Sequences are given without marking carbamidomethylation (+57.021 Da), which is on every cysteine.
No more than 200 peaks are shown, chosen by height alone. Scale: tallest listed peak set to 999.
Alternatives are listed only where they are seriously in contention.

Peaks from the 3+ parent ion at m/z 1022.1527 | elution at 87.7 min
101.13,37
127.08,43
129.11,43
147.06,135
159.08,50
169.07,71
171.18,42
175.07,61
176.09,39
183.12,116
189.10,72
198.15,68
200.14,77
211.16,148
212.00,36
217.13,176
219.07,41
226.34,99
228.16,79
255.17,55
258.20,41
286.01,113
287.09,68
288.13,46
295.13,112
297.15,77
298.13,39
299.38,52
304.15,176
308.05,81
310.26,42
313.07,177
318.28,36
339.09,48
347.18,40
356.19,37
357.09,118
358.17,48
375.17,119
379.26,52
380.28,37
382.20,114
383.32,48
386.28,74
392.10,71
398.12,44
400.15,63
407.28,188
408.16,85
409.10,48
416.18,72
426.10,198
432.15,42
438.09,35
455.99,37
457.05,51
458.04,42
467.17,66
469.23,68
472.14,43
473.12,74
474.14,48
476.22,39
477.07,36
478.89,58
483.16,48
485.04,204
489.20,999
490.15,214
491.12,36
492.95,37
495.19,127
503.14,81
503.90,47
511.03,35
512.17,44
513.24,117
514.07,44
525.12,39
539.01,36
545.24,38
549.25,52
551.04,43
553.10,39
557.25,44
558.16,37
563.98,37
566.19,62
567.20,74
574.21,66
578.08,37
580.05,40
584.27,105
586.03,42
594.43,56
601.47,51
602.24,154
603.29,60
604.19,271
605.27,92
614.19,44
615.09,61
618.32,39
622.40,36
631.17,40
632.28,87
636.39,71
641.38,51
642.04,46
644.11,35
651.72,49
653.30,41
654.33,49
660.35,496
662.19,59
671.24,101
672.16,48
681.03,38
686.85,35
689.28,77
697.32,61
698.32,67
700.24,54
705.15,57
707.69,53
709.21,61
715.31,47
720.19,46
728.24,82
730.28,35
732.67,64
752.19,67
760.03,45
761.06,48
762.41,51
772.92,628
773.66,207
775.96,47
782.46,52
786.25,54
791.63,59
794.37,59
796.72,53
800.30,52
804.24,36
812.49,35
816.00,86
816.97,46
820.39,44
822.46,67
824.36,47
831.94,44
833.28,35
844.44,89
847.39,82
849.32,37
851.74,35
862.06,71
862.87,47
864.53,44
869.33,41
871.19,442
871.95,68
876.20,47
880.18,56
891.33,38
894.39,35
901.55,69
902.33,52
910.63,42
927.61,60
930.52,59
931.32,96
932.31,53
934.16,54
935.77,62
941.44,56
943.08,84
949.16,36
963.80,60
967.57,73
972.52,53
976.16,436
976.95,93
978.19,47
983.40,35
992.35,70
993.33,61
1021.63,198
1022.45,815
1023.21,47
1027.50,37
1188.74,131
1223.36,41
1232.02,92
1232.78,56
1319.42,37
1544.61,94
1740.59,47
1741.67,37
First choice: SESAQVSPNTIPLPVPQPNTCKDN(+0.98)GPCR - 90%
Molecular formula: C127H206N38O46S2; Calculated monoisotopic mass: 3063.4390 Da; Share of listed intensity explained: 33%; Cleavages seen: 15 of 27; Protein: Fibulin-2 (Fbln2, P37889); Protein positions: 653-680; Order not fixed by the main ion series: S1-E2, P8-I11, P12-L13, P14-V15, P16-Q17, P18-C21, K22-D23, P26-C27
Identified fragments: 489.20 is y4; 772.92 is y13 2+; 660.35 is y11 2+; 871.19 is y15 2+; 976.16 is y17 2+; 604.19 is y5; 490.15 is y4 isotope; 304.15 is b3; 217.13 is b2; 602.24 is b6; 1188.74 is y21 2+; 375.17 is b4; 357.09 is b4-H2O; 286.01 is b3-H2O; 584.27 is b6-H2O; 671.24 is b7-H2O; 1544.61 is y13; 1232.02 is y22 2+; 605.27 is y5 isotope; 847.39 is y7; 503.14 is b5; 689.28 is b7; 189.10 is a2; 175.07 is y1; 603.29 is b6 isotope; 672.16 is b7-H2O isotope; 432.15 is y3; 983.40 is b10-H2O

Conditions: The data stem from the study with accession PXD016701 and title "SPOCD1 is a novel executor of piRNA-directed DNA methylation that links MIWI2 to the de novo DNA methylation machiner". Taxonomy: Mus musculus. Sample details: material: foetal testis; time: embryonic day 16.5; genotype: wild type; treatment: benzonase; extract: anti-HA immunoprecipitation. The sample was digested using trypsin. Acquired on Orbitrap Fusion Lumos with HCD. The fragment scans are low resolution (about ±0.5 m/z).